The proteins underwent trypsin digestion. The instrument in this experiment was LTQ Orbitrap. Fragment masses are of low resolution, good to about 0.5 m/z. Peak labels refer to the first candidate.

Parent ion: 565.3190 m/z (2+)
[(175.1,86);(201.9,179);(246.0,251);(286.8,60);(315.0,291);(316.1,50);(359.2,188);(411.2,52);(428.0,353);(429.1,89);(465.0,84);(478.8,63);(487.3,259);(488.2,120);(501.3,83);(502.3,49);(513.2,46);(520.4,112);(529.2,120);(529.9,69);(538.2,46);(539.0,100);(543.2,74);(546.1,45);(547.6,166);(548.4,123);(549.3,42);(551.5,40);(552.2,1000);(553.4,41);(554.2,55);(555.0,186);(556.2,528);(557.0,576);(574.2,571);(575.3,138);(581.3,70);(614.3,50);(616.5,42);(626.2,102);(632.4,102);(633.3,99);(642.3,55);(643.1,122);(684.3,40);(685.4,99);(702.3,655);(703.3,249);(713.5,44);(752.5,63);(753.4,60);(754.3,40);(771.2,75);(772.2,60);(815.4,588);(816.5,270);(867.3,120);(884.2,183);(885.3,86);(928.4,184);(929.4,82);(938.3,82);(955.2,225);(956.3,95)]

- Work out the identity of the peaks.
  y1 +R	175.1
y2 +A	246.0
y3 +L	359.2
y4 +Q	487.3
y5 +S	574.2
y6 +Q	702.3
y7 +L	815.4
y8 +I	928.4
y8^2+	465.0
b2 +SN	201.9
b3 +I	315.0
b4 +L	428.0
b6 +QS	643.1
b7 +Q	771.2
b8 +L	884.2
b9 +A	955.2
y6-H2O	684.3
b4-NH3	411.2
b5-H2O	538.2
b5-NH3	539.0
b6-NH3	626.2
b8-NH3	867.3
b9-NH3	938.3
precursor-NH3^2+	557.0
b4 iso1	429.1
y5 iso1	575.3
y6 iso1	703.3
y7 iso1	816.5
b8 iso1	885.3
y8 iso1	929.4
b9 iso1	956.3

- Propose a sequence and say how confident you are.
  #1 SNILQSQLAR (confidence 99%)

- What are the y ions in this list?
  y1, y2, y3, y4, y5, y6, y7 and y8.